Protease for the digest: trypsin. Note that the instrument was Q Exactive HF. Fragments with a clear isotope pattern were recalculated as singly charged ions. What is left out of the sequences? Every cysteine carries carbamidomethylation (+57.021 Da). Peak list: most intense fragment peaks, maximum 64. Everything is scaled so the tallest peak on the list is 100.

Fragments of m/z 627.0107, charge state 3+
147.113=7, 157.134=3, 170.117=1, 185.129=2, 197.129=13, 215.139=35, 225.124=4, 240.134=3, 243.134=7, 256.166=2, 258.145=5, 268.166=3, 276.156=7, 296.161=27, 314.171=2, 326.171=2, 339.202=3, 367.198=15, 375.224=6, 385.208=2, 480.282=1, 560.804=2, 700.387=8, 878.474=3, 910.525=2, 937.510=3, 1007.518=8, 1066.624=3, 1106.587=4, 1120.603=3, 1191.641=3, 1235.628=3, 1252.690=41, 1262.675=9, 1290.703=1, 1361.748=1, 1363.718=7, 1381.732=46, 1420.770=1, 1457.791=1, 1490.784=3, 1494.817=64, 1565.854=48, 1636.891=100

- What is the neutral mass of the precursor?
  1878.010 Da, which is the difference m/z − 1.00728 multiplied by 3.

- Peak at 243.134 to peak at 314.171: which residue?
  The step is 71.037; alanine (A) has residue mass 71.037 and matches it.

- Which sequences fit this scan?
  EIAALEGERPLPVEVEK, 99%

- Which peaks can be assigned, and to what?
  1636.89: y15+
1494.82: y13+
1565.85: y14+
1381.73: y12+
1252.69: y11+
215.14: a2+
296.16: b3-H2O+
367.20: b4-H2O+
197.13: int. PV
700.39: y6+
1363.72: y12-H2O+
243.13: b2+
147.11: y1+
276.16: y2+
375.22: y3+
258.15: y2-H2O+
225.12: b2-H2O+
1066.62: y9+
157.13: int. IA-CO
314.17: b3+
910.53: y8+
185.13: int. IA
385.21: b4+
256.17: int. IAA
326.17: int. PVE
480.28: b5-H2O+

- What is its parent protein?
  Hepatoma-derived growth factor (Hdgf, P51859), residues 181 to 197.

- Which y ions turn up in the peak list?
  y1, y2, y3, y6, y8, y9, y11, y12, y13, y14 and y15.